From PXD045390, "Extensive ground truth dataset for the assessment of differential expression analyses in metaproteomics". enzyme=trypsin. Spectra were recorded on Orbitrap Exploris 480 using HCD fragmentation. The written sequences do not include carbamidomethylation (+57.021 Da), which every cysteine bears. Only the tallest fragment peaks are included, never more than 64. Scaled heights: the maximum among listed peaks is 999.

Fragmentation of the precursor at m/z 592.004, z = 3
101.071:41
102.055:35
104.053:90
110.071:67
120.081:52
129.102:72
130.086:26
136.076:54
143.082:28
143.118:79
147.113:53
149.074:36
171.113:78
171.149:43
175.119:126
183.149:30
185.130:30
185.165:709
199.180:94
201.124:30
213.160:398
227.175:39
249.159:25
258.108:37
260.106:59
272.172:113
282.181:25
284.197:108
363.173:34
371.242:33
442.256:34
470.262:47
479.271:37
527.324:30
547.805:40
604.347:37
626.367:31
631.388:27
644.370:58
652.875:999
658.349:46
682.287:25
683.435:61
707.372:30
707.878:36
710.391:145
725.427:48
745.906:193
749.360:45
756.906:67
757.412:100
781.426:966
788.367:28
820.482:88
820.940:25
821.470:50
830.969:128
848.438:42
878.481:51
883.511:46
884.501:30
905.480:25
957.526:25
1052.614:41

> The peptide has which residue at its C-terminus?
That is arginine (R).

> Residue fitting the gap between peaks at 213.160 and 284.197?
Gap 71.037: alanine (A), residue mass 71.037.

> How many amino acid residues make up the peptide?
17 amino acid residues.

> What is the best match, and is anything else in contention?
IVAADPLAQPDRPALAR
How sure: very high

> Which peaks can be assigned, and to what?
- imm(Q), 101.07
- int(AA), 143.08
- int(VA-CO), 143.12
- int(VA), 171.11
- y1, 175.12
- int(LA), 185.13
- a2, 185.17
- b2, 213.16
- int(AAD), 258.11
- int(PLA), 282.18
- b3, 284.20
- b5, 470.26
- y5, 527.32
- y10++, 547.81
- y11++, 604.35
- y12-NH3++, 644.37
- y12++, 652.88
- y6, 683.44
- y13++, 710.39
- y14++, 745.91
- y15++, 781.43
- y16++, 830.97
- y8-NH3, 878.48

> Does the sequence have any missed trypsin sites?
Missed cleavages: none.

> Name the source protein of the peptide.
DUF4241 domain-containing protein (RL4432, Q1MAW7, Rhizobium johnstonii), residues 28 to 44 (other genes whose proteins hold it: 15).